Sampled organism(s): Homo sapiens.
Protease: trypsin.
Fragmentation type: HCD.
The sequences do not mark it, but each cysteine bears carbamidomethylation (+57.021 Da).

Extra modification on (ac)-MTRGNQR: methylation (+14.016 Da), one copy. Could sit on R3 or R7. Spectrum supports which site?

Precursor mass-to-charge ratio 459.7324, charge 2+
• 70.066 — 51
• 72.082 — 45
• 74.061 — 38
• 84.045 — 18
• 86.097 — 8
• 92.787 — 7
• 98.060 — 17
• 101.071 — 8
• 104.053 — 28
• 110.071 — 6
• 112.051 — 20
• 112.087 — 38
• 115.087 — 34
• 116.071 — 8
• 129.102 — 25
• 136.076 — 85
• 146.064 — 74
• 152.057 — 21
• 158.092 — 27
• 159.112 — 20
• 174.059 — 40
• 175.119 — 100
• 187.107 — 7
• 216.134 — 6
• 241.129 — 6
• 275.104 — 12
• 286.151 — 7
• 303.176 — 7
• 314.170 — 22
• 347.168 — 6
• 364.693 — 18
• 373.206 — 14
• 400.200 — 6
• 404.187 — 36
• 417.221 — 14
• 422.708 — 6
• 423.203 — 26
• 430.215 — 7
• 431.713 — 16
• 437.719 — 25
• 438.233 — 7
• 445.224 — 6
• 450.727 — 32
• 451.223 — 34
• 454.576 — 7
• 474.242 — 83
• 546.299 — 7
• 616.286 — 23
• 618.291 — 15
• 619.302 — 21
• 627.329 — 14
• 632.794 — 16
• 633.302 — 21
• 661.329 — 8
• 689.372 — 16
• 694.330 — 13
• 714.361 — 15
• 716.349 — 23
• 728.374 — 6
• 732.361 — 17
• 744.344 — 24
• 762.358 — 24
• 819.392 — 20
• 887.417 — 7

The site of modification is R3; the peptide is (ac)-MTR(me)GNQR. With the modification on R3 there is a fit to y1 at 175.119, y4 at 474.242 and b6 at 744.344; with it on R7 there is not.

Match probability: 0.99
Interpreted peaks:
175.119	y1 +R
303.176	y2 +Q
417.221	y3 +N
474.242	y4 +G
373.206	y6(2+) +TR(me)
174.059	b1 +(ac)-M
275.104	b2 +T
445.224	b3 +R(me)
616.286	b5 +GN
744.344	b6 +Q
158.092	y1-NH3
286.151	y2-NH3
400.200	y3-NH3
627.329	y5-NH3
314.170	y5-NH3(2+)
728.374	y6-NH3
364.693	y6-NH3(2+)
146.064	a1
716.349	a6
450.727	precursor-H2O(2+)
451.223	precursor-NH3(2+)
74.061	immonium T
84.045	immonium Q-NH3
101.071	immonium Q
104.053	immonium M
112.087	immonium R-NH3